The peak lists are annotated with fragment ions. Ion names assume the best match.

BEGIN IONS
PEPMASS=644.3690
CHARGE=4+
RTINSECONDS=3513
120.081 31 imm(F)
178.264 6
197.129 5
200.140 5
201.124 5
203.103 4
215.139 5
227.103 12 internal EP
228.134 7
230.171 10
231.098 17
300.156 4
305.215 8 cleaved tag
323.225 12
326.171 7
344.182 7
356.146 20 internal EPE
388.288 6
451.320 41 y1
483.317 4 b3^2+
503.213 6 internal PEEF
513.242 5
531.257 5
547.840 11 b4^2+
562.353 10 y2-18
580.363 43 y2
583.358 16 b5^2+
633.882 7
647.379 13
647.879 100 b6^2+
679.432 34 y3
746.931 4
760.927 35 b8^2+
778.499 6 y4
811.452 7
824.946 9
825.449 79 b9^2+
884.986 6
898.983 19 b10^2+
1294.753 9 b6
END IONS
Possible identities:
#1 (+304.21)-K(+304.21)VEEAEPEEFVVEK(+304.21) (near certain, 99%)
Mods: a TMTpro tag on the N-terminus, a TMTpro tag on K1 and a TMTpro tag on K14 | Monoisotopic mass: 2573.4410 Da | Precursor error: +2.3 ppm | Matched intensity: 76% | Bonds covered: 10 of 13 | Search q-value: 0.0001 | Source protein: Chromobox protein homolog 3 (Cbx3, P23198) | Location: 21-34 | Measured neutral mass: 2573.447 Da

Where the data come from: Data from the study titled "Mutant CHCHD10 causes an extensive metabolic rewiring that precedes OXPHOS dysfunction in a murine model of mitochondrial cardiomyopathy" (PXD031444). The sample was sourced from Mus musculus. Sample details: material: heart. Proteins were proteolysed with trypsin. Mass spectrometer Orbitrap Fusion Lumos, fragmentation HCD.